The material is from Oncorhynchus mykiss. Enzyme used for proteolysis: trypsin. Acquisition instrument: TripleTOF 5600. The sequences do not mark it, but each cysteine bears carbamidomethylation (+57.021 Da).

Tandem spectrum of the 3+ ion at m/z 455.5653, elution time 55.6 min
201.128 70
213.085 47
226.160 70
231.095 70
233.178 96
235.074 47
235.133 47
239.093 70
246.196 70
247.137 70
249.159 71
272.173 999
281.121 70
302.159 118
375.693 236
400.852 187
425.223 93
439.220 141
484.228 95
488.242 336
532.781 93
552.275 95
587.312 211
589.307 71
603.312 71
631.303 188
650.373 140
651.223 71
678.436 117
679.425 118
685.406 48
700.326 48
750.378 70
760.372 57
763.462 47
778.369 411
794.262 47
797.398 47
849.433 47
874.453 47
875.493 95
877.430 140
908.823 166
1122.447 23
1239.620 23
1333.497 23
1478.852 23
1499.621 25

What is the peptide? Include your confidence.
AQHFFFVTDPR (prob. 99%)

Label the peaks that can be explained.
213.085,internal DP
272.173,y2
439.220,b7(2+)
484.228,b4
488.242,y4
587.312,y5
631.303,b5
778.369,b6
849.433,a7
877.430,b7

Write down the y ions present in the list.
y2, y4 and y5.

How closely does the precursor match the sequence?
Error +4.9 ppm vs. calculated m/z 455.5630.